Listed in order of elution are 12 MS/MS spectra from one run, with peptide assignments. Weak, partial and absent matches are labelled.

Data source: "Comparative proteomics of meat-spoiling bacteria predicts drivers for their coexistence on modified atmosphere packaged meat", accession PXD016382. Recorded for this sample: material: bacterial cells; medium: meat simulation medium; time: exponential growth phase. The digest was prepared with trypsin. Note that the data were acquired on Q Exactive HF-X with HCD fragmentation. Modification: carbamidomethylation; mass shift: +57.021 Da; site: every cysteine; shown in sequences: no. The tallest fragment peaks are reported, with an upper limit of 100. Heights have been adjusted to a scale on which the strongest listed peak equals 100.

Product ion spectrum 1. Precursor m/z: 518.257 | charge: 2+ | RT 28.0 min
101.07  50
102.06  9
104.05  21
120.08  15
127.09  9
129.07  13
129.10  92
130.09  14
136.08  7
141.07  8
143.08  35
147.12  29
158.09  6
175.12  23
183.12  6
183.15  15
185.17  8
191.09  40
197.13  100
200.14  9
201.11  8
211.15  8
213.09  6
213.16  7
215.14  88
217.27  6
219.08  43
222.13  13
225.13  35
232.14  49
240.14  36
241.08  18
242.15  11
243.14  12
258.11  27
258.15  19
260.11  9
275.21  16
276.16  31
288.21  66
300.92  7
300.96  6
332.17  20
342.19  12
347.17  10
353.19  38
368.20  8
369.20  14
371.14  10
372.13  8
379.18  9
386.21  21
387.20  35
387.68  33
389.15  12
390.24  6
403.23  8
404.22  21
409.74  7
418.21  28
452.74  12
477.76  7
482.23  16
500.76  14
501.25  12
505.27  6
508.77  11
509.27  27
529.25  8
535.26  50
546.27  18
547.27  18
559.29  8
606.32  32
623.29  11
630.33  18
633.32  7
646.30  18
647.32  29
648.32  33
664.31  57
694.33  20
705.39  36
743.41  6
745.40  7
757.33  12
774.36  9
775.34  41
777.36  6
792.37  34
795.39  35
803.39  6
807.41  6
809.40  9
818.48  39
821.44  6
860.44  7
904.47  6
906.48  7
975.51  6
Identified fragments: 147.12 -> y1 +K, 276.16 -> y2 +E, 404.22 -> y3 +Q, 535.26 -> y4 +M, 664.31 -> y5 +E, 792.37 -> y6 +Q, 243.14 -> b2 +EL, 129.10 -> y1-H2O, 130.09 -> y1-NH3, 258.15 -> y2-H2O, 386.21 -> y3-H2O, 646.30 -> y5-H2O, 774.36 -> y6-H2O, 775.34 -> y6-NH3, 387.68 -> y6-H2O^2, 225.13 -> b2-H2O, 353.19 -> b3-H2O, 482.23 -> b4-H2O, 102.06 -> a1, 215.14 -> a2, 371.14 -> int QEM-H2O, 389.15 -> int QEM, 101.07 -> immonium Q, 104.05 -> immonium M
Assignment: ELQEMQEK selected as M+1 - almost certain
Mods: none; Backbone bonds with an ion: 6 of 7

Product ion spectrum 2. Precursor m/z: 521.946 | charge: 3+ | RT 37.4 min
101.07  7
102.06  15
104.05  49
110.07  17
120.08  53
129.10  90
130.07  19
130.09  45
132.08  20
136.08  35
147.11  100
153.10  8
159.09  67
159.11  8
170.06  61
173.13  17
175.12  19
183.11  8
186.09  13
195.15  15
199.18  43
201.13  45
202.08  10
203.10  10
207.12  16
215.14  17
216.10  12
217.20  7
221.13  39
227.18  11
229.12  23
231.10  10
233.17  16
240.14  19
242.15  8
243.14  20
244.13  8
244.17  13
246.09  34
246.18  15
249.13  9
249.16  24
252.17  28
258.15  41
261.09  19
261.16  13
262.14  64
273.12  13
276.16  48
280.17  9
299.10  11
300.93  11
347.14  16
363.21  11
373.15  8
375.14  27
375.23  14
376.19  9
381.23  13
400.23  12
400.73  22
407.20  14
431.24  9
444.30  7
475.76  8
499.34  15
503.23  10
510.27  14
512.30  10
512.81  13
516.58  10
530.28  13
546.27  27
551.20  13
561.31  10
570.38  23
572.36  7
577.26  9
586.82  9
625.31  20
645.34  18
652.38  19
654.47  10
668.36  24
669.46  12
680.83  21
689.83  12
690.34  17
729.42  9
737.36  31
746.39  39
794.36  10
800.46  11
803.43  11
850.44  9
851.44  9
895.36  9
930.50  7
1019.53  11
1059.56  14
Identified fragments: 175.12 -> y1 +R, 444.30 -> y4 +GVI, 572.36 -> y5 +Q, 930.50 -> y8 +DDK, 1059.56 -> y9 +E, 530.28 -> y9^2, 586.82 -> y10^2 +I, 668.36 -> y11^2 +Y, 229.12 -> b2 +VE, 201.13 -> a2, 101.07 -> immonium Q, 102.06 -> immonium E, 136.08 -> immonium Y
Assignment: VEYIEDDKQGVIR - highly likely
Mods: none; Backbone bonds with an ion: 7 of 12

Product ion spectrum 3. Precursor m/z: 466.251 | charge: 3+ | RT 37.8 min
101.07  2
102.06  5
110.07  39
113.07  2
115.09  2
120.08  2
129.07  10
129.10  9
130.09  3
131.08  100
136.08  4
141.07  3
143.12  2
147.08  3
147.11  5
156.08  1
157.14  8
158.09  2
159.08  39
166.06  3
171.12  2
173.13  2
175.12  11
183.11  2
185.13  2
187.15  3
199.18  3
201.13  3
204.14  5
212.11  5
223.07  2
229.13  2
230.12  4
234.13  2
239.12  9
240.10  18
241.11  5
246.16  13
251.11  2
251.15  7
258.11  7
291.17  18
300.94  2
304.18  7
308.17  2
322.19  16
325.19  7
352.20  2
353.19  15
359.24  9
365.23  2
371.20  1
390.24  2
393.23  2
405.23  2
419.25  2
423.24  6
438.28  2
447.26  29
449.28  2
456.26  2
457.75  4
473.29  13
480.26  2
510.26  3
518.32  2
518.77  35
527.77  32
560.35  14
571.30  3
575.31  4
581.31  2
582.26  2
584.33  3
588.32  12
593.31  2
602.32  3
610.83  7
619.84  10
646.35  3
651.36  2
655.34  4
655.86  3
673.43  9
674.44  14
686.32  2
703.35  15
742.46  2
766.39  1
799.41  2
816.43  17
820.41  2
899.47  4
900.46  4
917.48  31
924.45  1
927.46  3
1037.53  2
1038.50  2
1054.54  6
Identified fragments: 175.12 -> y1 +R, 246.16 -> y2 +A, 359.24 -> y3 +L, 473.29 -> y4 +N, 588.32 -> y5 +D, 703.35 -> y6 +D, 816.43 -> y7 +L, 917.48 -> y8 +T, 1054.54 -> y9 +H, 527.77 -> y9^2, 619.84 -> y11^2 +AI, 159.08 -> b2 +SA, 230.12 -> b3 +A, 480.26 -> b5 +IH, 581.31 -> b6 +T, 924.45 -> b9 +LDD, 1038.50 -> b10 +N, 158.09 -> y1-NH3, 229.13 -> y2-NH3, 456.26 -> y4-NH3, 686.32 -> y6-NH3, 799.41 -> y7-NH3, 899.47 -> y8-H2O, 518.77 -> y9-H2O^2, 575.31 -> y10-H2O^2, 610.83 -> y11-H2O^2, 646.35 -> y12-H2O^2, 141.07 -> b2-H2O, 212.11 -> b3-H2O, 325.19 -> b4-H2O, 131.08 -> a2, 157.14 -> int AI-CO, 185.13 -> int AI, 239.12 -> int HT, 251.15 -> int IH, 322.19 -> int AIH, 352.20 -> int IHT, 393.23 -> int AAIH, 423.24 -> int AIHT, 110.07 -> immonium H, 900.46 -> y8-H2O isotope
Assignment: SAAIHTLDDNLAR - almost certain
Mods: none; Backbone bonds with an ion: 11 of 12

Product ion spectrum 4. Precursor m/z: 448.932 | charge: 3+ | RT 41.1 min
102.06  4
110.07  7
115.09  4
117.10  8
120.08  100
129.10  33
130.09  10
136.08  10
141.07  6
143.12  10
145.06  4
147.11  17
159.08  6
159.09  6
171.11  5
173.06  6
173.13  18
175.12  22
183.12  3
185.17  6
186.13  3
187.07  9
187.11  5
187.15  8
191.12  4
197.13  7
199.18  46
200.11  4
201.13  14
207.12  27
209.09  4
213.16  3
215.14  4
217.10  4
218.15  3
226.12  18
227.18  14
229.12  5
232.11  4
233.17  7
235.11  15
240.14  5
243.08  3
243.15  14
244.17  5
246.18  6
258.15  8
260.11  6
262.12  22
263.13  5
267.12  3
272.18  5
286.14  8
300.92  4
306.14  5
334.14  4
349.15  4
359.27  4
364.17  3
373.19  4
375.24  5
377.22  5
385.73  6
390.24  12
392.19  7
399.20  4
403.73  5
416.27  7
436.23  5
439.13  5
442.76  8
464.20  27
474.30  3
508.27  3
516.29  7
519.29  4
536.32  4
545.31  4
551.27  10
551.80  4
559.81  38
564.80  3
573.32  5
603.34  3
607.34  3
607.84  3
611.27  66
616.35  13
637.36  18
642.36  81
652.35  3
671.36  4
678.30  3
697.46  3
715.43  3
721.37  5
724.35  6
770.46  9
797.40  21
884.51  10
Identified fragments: 175.12 -> y1 +R, 416.27 -> y4 +GAI, 545.31 -> y5 +E, 642.36 -> y6 +P, 770.46 -> y7 +K, 385.73 -> y7^2, 884.51 -> y8 +N, 442.76 -> y8^2, 516.29 -> y9^2 +F, 559.81 -> y10^2 +S, 616.35 -> y11^2 +L, 227.18 -> b2 +IL, 377.22 -> y7-NH3^2, 607.84 -> y11-NH3^2, 199.18 -> a2, 349.15 -> int SFN, 102.06 -> immonium E, 120.08 -> immonium F
Assignment: ILSFNKPEGAIR - almost certain
Mods: none; Backbone bonds with an ion: 9 of 11

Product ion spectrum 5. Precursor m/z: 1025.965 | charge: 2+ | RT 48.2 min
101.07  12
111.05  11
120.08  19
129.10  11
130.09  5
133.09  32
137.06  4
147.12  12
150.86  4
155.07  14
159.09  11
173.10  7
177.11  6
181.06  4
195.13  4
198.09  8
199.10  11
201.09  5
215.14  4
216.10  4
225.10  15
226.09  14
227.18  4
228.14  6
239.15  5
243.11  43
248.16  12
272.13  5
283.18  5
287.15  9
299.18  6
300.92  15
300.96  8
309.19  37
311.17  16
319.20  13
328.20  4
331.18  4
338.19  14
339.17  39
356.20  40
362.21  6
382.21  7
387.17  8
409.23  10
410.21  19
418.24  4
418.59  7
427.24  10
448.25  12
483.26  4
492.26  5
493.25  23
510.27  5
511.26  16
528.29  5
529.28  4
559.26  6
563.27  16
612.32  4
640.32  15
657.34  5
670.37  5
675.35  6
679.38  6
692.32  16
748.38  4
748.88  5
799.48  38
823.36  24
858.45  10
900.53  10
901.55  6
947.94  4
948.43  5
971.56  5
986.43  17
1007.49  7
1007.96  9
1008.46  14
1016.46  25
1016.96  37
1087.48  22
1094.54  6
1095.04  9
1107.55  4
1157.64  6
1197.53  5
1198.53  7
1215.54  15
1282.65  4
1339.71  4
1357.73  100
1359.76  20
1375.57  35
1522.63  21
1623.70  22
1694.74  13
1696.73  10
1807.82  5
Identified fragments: 147.12 -> y1 +K, 248.16 -> y2 +T, 319.20 -> y3 +A, 448.25 -> y4 +E, 563.27 -> y5 +D, 692.32 -> y6 +E, 823.36 -> y7 +M, 986.43 -> y8 +Y, 1087.48 -> y9 +T, 1215.54 -> y10 +Q, 1375.57 -> y11 +C, 1522.63 -> y12 +F, 1623.70 -> y13 +T, 1694.74 -> y14 +A, 1807.82 -> y15 +L, 243.11 -> b2 +QN, 356.20 -> b3 +L, 427.24 -> b4 +A, 528.29 -> b5 +T, 675.35 -> b6 +F, 129.10 -> y1-H2O, 130.09 -> y1-NH3, 1197.53 -> y10-H2O, 1198.53 -> y10-NH3, 225.10 -> b2-H2O, 226.09 -> b2-NH3, 338.19 -> b3-H2O, 339.17 -> b3-NH3, 409.23 -> b4-H2O, 410.21 -> b4-NH3, 510.27 -> b5-H2O, 511.26 -> b5-NH3, 657.34 -> b6-H2O, 101.07 -> a1, 328.20 -> a3, 1016.46 -> precursor-H2O^2, 1016.96 -> precursor-NH3^2, 173.10 -> int AT, 201.09 -> int EA, 228.14 -> int NL, 299.18 -> int NLA, 120.08 -> immonium F
Assignment: QNLATFCQTYMEDEATK selected as M+1 - almost certain
Mods: only the fixed ones; Backbone bonds with an ion: 15 of 16

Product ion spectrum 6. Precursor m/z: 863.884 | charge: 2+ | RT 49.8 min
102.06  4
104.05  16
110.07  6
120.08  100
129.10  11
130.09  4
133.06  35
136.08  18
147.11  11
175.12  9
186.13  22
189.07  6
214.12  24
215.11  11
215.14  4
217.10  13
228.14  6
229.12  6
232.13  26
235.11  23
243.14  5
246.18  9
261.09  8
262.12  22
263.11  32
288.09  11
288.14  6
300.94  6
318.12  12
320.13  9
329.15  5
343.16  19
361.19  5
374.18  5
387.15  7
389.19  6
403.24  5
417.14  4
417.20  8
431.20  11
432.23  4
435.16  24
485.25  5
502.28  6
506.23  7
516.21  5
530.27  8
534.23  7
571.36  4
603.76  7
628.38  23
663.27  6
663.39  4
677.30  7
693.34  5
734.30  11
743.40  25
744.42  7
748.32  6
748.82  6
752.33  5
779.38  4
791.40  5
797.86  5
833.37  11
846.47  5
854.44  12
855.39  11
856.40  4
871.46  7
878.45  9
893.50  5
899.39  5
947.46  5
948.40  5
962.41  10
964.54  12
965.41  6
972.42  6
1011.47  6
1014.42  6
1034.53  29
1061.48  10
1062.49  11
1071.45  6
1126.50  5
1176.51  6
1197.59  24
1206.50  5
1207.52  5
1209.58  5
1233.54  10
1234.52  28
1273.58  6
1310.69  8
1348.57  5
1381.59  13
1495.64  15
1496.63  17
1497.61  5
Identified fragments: 133.06 -> y1 +N, 232.13 -> y2 +V, 263.11 -> b2 +FD, 320.13 -> b3 +G, 435.16 -> b4 +D, 534.23 -> b5 +V, 663.27 -> b6 +E, 899.39 -> b8 +VH, 1014.42 -> b9 +D, 1071.45 -> b10 +G, 1234.52 -> b11 +Y, 1381.59 -> b12 +F, 1495.64 -> b13 +N, 748.32 -> b13^2, 797.86 -> b14^2 +V, 214.12 -> y2-H2O, 215.11 -> y2-NH3, 329.15 -> y3-NH3, 948.40 -> y8-NH3, 1176.51 -> y10-NH3, 417.14 -> b4-H2O, 235.11 -> a2, 506.23 -> a5, 288.09 -> int DGD, 361.19 -> int FNV, 387.15 -> int DGDV, 102.06 -> immonium E, 110.07 -> immonium H, 120.08 -> immonium F, 136.08 -> immonium Y, 748.82 -> b13^2 isotope, 1496.63 -> b13 isotope
Assignment: FDGDVEVHDGYFNVN - almost certain
Mods: none; Backbone bonds with an ion: 12 of 14

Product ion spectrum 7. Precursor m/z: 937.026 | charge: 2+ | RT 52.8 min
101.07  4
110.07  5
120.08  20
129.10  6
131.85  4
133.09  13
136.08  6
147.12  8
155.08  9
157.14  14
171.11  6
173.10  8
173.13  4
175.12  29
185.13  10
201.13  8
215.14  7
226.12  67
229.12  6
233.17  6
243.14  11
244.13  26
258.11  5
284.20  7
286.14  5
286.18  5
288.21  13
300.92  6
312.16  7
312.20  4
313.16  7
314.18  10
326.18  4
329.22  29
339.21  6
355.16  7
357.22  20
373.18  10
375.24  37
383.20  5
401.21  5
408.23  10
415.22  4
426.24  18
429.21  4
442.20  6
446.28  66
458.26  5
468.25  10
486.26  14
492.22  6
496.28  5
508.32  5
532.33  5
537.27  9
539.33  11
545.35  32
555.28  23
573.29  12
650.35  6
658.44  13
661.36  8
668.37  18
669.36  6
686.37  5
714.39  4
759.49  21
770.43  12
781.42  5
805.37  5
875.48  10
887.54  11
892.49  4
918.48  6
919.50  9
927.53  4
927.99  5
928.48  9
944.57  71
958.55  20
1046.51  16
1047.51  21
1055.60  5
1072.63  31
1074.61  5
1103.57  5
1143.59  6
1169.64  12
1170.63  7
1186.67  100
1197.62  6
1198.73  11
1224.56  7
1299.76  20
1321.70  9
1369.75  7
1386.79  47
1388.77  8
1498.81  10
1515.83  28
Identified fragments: 175.12 -> y1 +R, 288.21 -> y2 +I, 375.24 -> y3 +S, 446.28 -> y4 +A, 545.35 -> y5 +V, 658.44 -> y6 +L, 759.49 -> y7 +T, 887.54 -> y8 +Q, 944.57 -> y9 +G, 1072.63 -> y10 +Q, 1186.67 -> y11 +N, 1299.76 -> y12 +I, 1386.79 -> y13 +S, 1515.83 -> y14 +E, 173.10 -> b2 +AT, 244.13 -> b3 +A, 357.22 -> b4 +I, 486.26 -> b5 +E, 573.29 -> b6 +S, 928.48 -> b9 +INQ, 1055.60 -> y10-NH3, 1169.64 -> y11-NH3, 1498.81 -> y14-NH3, 892.49 -> y17-NH3^2, 155.08 -> b2-H2O, 226.12 -> b3-H2O, 339.21 -> b4-H2O, 468.25 -> b5-H2O, 555.28 -> b6-H2O, 668.37 -> b7-H2O, 329.22 -> a4, 458.26 -> a5, 927.53 -> precursor-H2O^2, 157.14 -> int AI-CO, 171.11 -> int VA, 173.13 -> int SI-CO, 185.13 -> int AI, 201.13 -> int SI, 215.14 -> int TL, 243.14 -> int IE, 284.20 -> int LVA, 286.18 -> int TAI, 314.18 -> int AIE, 415.22 -> int TAIE, 101.07 -> immonium Q
Assignment: ATAIESINQGQTLVASIR selected as M+1 - almost certain
Mods: none; Backbone bonds with an ion: 16 of 17

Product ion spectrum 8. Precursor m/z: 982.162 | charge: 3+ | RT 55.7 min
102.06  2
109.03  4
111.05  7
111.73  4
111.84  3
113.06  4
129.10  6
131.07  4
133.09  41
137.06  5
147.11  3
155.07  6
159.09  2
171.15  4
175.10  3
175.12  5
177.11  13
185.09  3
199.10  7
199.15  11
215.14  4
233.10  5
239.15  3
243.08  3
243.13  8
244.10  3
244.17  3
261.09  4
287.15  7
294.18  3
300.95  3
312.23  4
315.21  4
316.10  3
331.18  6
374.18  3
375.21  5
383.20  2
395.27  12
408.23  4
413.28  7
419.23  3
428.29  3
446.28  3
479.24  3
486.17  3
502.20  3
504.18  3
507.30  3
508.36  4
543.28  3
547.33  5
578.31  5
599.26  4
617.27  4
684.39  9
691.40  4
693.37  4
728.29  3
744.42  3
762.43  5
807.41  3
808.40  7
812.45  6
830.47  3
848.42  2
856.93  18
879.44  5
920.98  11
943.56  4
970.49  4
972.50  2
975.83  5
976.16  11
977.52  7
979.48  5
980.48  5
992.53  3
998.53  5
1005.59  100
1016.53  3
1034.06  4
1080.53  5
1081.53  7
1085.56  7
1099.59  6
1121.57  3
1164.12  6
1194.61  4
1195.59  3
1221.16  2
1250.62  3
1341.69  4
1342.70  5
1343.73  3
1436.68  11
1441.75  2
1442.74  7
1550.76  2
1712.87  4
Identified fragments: 175.12 -> y1 +R, 446.28 -> y4 +SAL, 547.33 -> y5 +T, 684.39 -> y6 +H, 812.45 -> y7 +Q, 998.53 -> y8 +W, 1085.56 -> y9 +S, 543.28 -> y9^2, 808.40 -> y14^2, 1712.87 -> y15 +P, 856.93 -> y15^2, 920.98 -> y16^2 +K, 977.52 -> y17^2 +L, 1034.06 -> y18^2 +L, 1099.59 -> y19^2 +M, 261.09 -> b2 +EM, 504.18 -> b4 +EN, 617.27 -> b5 +L, 848.42 -> y15-NH3^2, 243.08 -> b2-H2O, 486.17 -> b4-H2O, 599.26 -> b5-H2O, 728.29 -> b6-H2O, 102.06 -> a1, 233.10 -> a2, 975.83 -> precursor-H2O^3, 976.16 -> precursor-NH3^3, 374.18 -> int LEM, 159.09 -> immonium W
Assignment: EMENLEMLLKPSESNLSWQHTSALR selected as M+1 - almost certain
Mods: none; Backbone bonds with an ion: 16 of 24

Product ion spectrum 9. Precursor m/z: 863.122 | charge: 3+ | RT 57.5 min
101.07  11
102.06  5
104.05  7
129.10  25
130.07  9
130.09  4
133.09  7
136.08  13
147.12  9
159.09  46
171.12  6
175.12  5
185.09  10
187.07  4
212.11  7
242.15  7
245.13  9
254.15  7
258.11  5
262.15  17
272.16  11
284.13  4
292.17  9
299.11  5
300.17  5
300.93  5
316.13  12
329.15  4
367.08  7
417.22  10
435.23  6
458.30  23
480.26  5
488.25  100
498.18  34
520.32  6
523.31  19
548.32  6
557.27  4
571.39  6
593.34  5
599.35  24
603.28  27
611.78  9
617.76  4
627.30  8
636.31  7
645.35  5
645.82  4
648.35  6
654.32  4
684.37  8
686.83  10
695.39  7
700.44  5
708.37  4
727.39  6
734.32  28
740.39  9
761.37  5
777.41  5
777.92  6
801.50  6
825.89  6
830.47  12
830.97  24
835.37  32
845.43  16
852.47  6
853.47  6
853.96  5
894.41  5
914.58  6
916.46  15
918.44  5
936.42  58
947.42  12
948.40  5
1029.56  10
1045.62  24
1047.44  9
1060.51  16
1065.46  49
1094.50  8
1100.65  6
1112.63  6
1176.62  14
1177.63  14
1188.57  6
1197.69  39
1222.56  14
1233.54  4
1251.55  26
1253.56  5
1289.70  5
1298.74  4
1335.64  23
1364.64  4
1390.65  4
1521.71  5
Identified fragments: 147.12 -> y1 +K, 458.30 -> y4 +PTL, 571.39 -> y5 +I, 700.44 -> y6 +E, 1197.69 -> y11, 599.35 -> y11^2, 1298.74 -> y12 +T, 947.42 -> b7, 1060.51 -> b8 +L, 1188.57 -> b9 +Q, 129.10 -> y1-H2O, 130.09 -> y1-NH3, 636.31 -> b10-H2O^2, 686.83 -> b11-H2O^2, 101.07 -> immonium Q, 102.06 -> immonium E, 159.09 -> immonium W
Assignment: NKEW[Dioxidation]DELLQTTPGETLEIPTLK - less likely

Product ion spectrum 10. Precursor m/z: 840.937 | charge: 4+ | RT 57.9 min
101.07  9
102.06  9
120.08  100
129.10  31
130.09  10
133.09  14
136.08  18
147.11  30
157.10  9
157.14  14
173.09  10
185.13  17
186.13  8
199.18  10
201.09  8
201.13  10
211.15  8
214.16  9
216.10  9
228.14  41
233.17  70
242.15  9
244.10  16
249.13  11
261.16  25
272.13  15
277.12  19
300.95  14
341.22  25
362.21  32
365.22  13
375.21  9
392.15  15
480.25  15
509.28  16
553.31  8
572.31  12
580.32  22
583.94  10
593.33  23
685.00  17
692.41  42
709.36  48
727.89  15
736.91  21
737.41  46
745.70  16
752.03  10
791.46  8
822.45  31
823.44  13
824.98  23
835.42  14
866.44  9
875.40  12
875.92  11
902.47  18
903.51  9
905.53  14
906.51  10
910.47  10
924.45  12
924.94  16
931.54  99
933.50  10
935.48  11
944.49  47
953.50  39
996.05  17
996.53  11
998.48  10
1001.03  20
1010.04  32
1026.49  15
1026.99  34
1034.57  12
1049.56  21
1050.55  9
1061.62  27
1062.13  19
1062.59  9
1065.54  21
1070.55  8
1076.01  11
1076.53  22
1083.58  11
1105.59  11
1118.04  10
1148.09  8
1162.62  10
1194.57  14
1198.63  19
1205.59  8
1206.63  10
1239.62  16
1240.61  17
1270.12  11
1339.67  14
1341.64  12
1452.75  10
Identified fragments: 147.11 -> y1 +K, 362.21 -> y3 +SQ, 509.28 -> y4 +F, 580.32 -> y5 +A, 709.36 -> y6 +E, 822.45 -> y7 +I, 1065.54 -> y9 +DQ, 1194.57 -> y10 +E, 1341.64 -> y11 +F, 201.13 -> b2 +IS, 572.31 -> b6, 953.50 -> b19^2, 1010.04 -> b20^2 +I, 1083.58 -> b21^2 +F, 1148.09 -> b22^2 +E, 1205.59 -> b23^2 +D, 129.10 -> y1-H2O, 130.09 -> y1-NH3, 173.09 -> y3-NH3^2, 944.49 -> b19-H2O^2, 1001.03 -> b20-H2O^2, 244.10 -> int GEG, 392.15 -> int FED, 101.07 -> immonium Q, 102.06 -> immonium E, 120.08 -> immonium F
Assignment: ISGEGKPLILLHGN[Deamidated]GEDSSIFEDQIEAFSQK selected as M+1 - highly likely
Mods: deamidation on N14; Backbone bonds with an ion: 13 of 30

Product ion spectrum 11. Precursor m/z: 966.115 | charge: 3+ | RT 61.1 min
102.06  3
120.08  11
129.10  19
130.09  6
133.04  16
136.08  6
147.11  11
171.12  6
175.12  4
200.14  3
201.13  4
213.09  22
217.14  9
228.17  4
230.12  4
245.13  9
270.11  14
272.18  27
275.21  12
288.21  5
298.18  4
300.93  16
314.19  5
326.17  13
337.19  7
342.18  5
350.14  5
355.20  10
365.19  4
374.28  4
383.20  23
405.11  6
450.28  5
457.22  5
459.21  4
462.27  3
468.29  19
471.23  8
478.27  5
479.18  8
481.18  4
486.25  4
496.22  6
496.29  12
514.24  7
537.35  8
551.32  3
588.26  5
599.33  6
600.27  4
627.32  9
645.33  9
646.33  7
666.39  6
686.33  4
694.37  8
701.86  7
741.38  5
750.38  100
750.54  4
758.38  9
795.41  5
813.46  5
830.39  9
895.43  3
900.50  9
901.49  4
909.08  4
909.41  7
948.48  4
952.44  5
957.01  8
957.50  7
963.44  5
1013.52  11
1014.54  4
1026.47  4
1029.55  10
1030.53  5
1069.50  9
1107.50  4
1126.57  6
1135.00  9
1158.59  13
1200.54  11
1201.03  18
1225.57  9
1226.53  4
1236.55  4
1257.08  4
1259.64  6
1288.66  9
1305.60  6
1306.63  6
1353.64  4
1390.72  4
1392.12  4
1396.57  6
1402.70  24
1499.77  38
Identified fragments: 147.11 -> y1 +K, 275.21 -> y2 +K, 374.28 -> y3 +V, 537.35 -> y4 +Y, 666.39 -> y5 +E, 813.46 -> y6 +F, 900.50 -> y7 +S, 1029.55 -> y8 +E, 1158.59 -> y9 +E, 1402.70 -> y11 +PF, 701.86 -> y11^2, 1499.77 -> y12 +P, 750.38 -> y12^2, 830.39 -> y13^2 +C, 952.44 -> y15^2 +DE, 1069.50 -> y17^2 +SF, 1135.00 -> y18^2 +M, 1200.54 -> y19^2 +M, 1257.08 -> y20^2 +I, 909.08 -> y22^3 +PD, 171.12 -> b2 +LG, 383.20 -> b4 +PD, 496.29 -> b5 +I, 627.32 -> b6 +M, 758.38 -> b7 +M, 1107.50 -> b10 +SFD, 1236.55 -> b11 +E, 1396.57 -> b12 +C, 129.10 -> y1-H2O, 130.09 -> y1-NH3, 741.38 -> y12-H2O^2, 1305.60 -> y21-H2O^2, 365.19 -> b4-H2O, 478.27 -> b5-H2O, 355.20 -> a4, 468.29 -> a5, 599.33 -> a6, 213.09 -> int PD, 217.14 -> int IM-CO, 228.17 -> int VK, 245.13 -> int IM, 270.11 -> int GPD, 326.17 -> int PDI, 342.18 -> int PPF, 405.11 -> int DEC, 457.22 -> int PDIM, 471.23 -> int PPFE, 479.18 -> int SFDE, 481.18 -> int MSFD, 588.26 -> int PDIMM, 600.27 -> int PPFEE, 102.06 -> immonium E, 120.08 -> immonium F, 133.04 -> immonium C(cam), 136.08 -> immonium Y, 909.41 -> y22^3 isotope
Assignment: LGPDIMMSFDECPPFEESFEYVKK selected as M+1 - almost certain
Mods: only the fixed ones; Backbone bonds with an ion: 19 of 23

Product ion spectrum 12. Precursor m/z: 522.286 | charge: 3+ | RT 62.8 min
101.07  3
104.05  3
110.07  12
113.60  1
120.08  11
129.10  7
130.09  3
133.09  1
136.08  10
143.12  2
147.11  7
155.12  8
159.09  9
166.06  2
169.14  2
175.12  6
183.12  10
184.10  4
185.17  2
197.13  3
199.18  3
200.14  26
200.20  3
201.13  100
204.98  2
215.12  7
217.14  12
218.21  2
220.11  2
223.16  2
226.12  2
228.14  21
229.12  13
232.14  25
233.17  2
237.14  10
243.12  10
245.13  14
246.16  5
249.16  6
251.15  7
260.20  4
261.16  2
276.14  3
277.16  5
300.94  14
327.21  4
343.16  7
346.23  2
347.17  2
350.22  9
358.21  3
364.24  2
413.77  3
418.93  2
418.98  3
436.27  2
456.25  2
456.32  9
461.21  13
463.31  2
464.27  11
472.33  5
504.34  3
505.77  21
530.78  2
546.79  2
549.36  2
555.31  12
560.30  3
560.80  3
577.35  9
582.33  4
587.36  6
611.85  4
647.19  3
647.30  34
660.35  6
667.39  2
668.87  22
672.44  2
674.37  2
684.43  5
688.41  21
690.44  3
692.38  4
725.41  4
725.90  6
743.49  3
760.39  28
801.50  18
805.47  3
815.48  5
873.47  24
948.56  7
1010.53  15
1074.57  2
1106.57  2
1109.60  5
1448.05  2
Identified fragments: 175.12 -> y1 +R, 232.14 -> y2 +G, 347.17 -> y3 +D, 461.21 -> y4 +N, 647.30 -> y5 +W, 760.39 -> y6 +I, 873.47 -> y7 +L, 1010.53 -> y8 +H, 505.77 -> y8^2, 1109.60 -> y9 +V, 555.31 -> y9^2, 611.85 -> y10^2 +I, 668.87 -> y11^2 +N, 725.41 -> y12^2 +L, 229.12 -> b2 +N[Deamidated]L, 343.16 -> b3 +N, 456.25 -> b4 +I, 692.38 -> b6 +VH, 805.47 -> b7 +L, 215.12 -> y2-NH3, 546.79 -> y9-NH3^2, 660.35 -> y11-NH3^2, 674.37 -> b6-H2O, 201.13 -> a2, 200.14 -> int LN-CO, 223.16 -> int HL-CO, 228.14 -> int LN, 237.14 -> int VH, 251.15 -> int HL, 327.21 -> int NIV, 350.22 -> int IVH, 463.31 -> int IVHL, 464.27 -> int NIVH, 110.07 -> immonium H, 159.09 -> immonium W, 725.90 -> y12^2 isotope
Assignment: N[Deamidated]LNIVHLIWNDGR - highly likely
Mods: deamidation on N1; Backbone bonds with an ion: 12 of 12